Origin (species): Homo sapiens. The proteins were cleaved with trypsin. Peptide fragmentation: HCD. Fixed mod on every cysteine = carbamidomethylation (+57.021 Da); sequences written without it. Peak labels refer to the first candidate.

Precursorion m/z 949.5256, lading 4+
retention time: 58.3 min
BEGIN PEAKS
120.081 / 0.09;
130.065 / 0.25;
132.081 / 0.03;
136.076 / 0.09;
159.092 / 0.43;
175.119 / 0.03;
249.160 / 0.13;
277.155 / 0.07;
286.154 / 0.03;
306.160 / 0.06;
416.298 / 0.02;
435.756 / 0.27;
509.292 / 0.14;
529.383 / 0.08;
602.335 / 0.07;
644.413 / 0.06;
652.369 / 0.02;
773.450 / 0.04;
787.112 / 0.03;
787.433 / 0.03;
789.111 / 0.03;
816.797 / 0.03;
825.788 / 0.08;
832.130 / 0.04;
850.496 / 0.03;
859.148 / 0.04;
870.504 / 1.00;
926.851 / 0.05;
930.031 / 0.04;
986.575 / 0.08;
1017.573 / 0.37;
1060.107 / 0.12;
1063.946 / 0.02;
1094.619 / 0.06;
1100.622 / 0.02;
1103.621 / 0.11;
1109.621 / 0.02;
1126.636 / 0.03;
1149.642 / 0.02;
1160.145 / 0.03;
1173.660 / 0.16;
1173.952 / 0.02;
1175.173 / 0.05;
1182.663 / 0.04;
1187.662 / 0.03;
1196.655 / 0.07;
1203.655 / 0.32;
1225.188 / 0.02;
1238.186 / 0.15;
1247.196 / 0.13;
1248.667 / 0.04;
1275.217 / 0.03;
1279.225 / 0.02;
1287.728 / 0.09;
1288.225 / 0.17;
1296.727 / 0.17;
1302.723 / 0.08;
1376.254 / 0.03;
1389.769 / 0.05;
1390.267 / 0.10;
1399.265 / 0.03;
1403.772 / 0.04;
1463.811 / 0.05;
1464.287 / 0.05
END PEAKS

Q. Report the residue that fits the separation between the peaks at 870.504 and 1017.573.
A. They sit 147.069 apart, and that matches phenylalanine (F) (residue mass 147.068).

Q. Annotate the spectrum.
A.
y1	175.119
y3	416.298
y4	529.383
y5	644.413
y6	773.450
y7	870.504
y7++	435.756
y8	1017.573
y8++	509.292
y9	1203.655
y9++	602.335
y10	1302.723
y11	1403.772
y30+++	1173.660
b2	277.155
b12	1248.667
b17++	930.031
b18++	986.575
b19++	1060.107
b20++	1103.621
b21++	1196.655
b22++	1247.196
b23++	1296.727
b24++	1389.769
b24+++	926.851
b20-H2O++	1094.619
b21-H2O++	1187.662
b22-H2O++	1238.186
b23-H2O++	1287.728
b23-NH3++	1288.225
a2	249.160
VW internal	286.154
immonium F	120.081
immonium Y	136.076
immonium W	159.092
b24++ M+1	1390.267

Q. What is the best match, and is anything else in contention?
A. YLGSWATGKVKGRVIEILFSWTVWFPEDIKIR
Reliability: near certain